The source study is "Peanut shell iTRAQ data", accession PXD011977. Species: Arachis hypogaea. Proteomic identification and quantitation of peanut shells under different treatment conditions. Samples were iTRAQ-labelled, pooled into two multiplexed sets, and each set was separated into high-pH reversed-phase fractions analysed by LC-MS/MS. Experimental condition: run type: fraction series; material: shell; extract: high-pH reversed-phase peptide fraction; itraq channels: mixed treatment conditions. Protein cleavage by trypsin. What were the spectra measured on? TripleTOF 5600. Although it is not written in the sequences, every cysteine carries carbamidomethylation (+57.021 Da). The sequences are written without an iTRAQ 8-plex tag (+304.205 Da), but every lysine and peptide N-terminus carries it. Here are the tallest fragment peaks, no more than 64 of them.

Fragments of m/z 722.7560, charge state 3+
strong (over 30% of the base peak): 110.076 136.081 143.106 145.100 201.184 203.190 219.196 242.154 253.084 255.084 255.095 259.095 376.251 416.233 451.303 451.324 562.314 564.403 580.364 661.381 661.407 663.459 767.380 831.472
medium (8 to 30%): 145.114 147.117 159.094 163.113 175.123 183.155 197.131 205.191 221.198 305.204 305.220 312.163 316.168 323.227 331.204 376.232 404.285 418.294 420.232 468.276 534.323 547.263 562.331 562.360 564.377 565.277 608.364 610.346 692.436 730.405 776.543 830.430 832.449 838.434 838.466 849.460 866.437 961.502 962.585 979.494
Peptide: AWVSTLQATQLVLK, near certain
Modified residues: only the fixed ones
Molecular formula: C86[13C]14H168N24[15N]2O26
Precursor error: -26.4 ppm
Source protein: PH domain-containing protein (Ahy_A07g031422, A0A445C3S4)
Taxon: Arachis hypogaea
Measured neutral mass: 2165.246 Da
Order not shown by the fragments: S4-Q10
Peaks accounted for:
159.094 → Imm-W
376.251 → b1
451.324 → y1
562.331 → b2
564.403 → y2
661.407 → b3
663.459 → y3
730.405 → b4-H2O
776.543 → y4
831.472 → b5-H2O